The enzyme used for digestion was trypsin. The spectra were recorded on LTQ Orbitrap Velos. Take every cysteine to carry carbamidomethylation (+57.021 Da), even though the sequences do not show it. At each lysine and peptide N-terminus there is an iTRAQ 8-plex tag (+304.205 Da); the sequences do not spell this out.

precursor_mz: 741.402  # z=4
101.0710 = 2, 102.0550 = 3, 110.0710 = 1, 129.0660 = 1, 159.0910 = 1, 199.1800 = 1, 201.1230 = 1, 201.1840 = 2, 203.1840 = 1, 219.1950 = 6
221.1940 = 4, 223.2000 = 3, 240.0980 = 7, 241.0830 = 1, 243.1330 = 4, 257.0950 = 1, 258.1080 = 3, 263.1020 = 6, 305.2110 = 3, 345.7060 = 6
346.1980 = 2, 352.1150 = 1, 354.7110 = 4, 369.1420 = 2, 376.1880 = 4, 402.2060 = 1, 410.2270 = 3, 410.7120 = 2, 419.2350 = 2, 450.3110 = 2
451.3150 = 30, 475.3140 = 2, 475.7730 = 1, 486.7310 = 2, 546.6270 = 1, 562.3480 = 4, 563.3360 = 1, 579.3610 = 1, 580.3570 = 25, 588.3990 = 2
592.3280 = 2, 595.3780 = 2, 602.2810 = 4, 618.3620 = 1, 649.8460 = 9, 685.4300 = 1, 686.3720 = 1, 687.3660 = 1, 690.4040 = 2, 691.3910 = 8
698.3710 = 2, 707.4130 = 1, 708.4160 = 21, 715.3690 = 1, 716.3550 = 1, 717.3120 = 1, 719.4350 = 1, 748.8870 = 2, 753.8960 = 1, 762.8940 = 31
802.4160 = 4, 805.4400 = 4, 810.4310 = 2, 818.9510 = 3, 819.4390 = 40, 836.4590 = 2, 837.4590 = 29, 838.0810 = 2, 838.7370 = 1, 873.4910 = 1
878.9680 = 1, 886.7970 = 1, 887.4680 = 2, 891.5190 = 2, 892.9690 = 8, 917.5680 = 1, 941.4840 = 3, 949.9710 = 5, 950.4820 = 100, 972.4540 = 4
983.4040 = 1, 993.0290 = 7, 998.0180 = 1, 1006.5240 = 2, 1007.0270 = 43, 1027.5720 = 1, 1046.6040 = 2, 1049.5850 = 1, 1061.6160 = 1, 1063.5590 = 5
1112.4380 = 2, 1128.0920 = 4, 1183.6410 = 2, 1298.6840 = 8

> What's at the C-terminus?
That is lysine (K).

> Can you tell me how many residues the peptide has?
20 residues long.

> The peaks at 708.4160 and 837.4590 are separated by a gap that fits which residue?
The interval measures 129.0430 and matches glutamate (E), residue mass 129.0426.

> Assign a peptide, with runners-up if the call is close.
GLLSLEEHDPELFDLIEQEK [0.99]

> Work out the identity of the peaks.
950.4820 → b14++
1007.0270 → b15++
819.4390 → b12++
762.8940 → b11++
451.3150 → y1
837.4590 → y4
580.3570 → y2
708.4160 → y3
649.8460 → b9++
892.9690 → b13++
691.3910 → y3-NH3
1298.6840 → b9
240.0980 → EQ-H2O internal
263.1020 → FD internal
345.7060 → y3-H2O++
1063.5590 → b16++
1128.0920 → b17++
354.7110 → y3++
376.1880 → LFD internal
602.2810 → PELFD internal
562.3480 → y2-H2O
243.1330 → LE internal
258.1080 → EQ internal
305.2110 → intact tag
410.2270 → y4-H2O++
102.0550 → imm(E)
941.4840 → b14-H2O++
101.0710 → imm(Q)
419.2350 → y4++
810.4310 → b12-H2O++
475.3140 → b2
592.3280 → b8++
1046.6040 → b7
588.3990 → b3
698.3710 → b10++
1183.6410 → b8
690.4040 → y3-H2O
346.1980 → y3-NH3++
917.5680 → b6
998.0180 → b15-H2O++
563.3360 → y2-NH3
110.0710 → imm(H)
201.1230 → LS internal
475.7730 → y5++
753.8960 → b11-H2O++